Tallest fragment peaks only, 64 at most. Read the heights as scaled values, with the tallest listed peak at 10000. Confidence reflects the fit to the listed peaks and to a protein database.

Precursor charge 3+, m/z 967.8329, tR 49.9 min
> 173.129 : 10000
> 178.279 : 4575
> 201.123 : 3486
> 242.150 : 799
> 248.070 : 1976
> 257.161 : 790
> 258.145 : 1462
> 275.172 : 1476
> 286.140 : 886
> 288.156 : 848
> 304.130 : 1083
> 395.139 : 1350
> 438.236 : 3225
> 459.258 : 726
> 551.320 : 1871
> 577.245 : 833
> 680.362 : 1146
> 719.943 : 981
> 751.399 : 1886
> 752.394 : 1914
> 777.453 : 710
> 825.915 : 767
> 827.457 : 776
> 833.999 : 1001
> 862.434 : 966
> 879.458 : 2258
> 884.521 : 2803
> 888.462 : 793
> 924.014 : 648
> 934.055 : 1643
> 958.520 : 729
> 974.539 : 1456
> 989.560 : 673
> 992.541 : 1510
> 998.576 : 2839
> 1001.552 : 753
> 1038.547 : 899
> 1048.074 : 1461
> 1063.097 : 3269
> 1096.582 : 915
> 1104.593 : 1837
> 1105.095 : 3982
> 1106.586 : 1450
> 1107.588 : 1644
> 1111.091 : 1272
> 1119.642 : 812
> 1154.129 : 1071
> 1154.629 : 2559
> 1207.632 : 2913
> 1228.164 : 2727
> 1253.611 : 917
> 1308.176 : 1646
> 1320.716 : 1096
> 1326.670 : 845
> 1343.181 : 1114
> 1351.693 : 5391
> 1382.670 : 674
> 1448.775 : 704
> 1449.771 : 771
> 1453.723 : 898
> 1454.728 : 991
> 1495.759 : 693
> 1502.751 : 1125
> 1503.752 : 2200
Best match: TVSC[Carbamidomethyl]FVNFTRLQQITNIQAEIYQK [confident, 99%]
Monoisotopic mass: 2900.4855 Da
Mass error: -3.0 ppm
Matched intensity: 53%
Protein: HAUS augmin-like complex subunit 2 (HAUS2, Q9NVX0)
Residues: 40-63
Organism: Homo sapiens
Fragment ions: 173.129 [a2], 1105.095 [y18++ 13C], 201.123 [b2], 438.236 [y3], 1207.632 [y10], 1154.629 [y19++ 13C], 879.458 [y7], 248.070 [internal-SC[Carbamidomethyl]], 751.399 [y6], 551.320 [y4], 1104.593 [y18++], 1107.588 [y9 13C], 992.541 [y8], 275.172 [y2], 258.145 [y2-NH3], 974.539 [y8-H2O], 1106.586 [y9], 395.139 [internal-SC[Carbamidomethyl]F], 680.362 [y5], 1320.716 [y11], 1154.129 [y19++], 1454.728 [b12 13C], 862.434 [y7-NH3], 1453.723 [b12], 288.156 [b3], 577.245 [b5-H2O], 242.150 [internal-LQ], 257.161 [y2-H2O], 1449.771 [y12 13C], 1448.775 [y12]

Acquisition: Organisms in this study: Homo sapiens and Mus musculus. Experimental condition: genotype: JMJD5 catalytically dead mutant. Proteins were digested with trypsin. Fragmentation: HCD; instrument: Orbitrap Fusion Lumos.